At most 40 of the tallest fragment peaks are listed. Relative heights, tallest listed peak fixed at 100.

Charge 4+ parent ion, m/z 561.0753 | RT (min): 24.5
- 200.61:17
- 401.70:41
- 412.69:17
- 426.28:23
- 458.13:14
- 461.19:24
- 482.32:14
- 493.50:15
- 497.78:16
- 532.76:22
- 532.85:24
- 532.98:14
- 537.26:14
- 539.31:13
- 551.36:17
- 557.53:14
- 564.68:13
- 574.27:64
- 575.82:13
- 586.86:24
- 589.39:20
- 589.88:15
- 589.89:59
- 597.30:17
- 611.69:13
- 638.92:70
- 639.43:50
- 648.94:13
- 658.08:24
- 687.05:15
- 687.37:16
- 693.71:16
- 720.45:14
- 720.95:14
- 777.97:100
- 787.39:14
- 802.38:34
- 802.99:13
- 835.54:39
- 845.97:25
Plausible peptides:
1. GHHELIDYVITKGKVIYKK: 0.99
Matched intensity: 57%
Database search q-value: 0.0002
From protein: Probable imidazolonepropionase (Amdhd1, Q9DBA8)
Protein positions: 408-426
Observed mass: 2240.272 Da
Fragment ions:
y4 551.36
y7 835.54
y8²⁺ 482.32
y9²⁺ 532.85
y10²⁺ 589.39
y11²⁺ 638.92
y11³⁺ 426.28
y12²⁺ 720.45
y13²⁺ 777.97
b4 461.19
b5 574.27
b6 687.37
b7 802.38
b7²⁺ 401.70
b9²⁺ 532.76
b15²⁺ 845.97
y12²⁺ 13C 720.95

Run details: Material from Mus musculus was analysed. Recorded for this sample: material: liver; extract: endogenous peptide extract. Data were acquired on peptides that had not been treated with a protease. The measurements were made on timsTOF HT.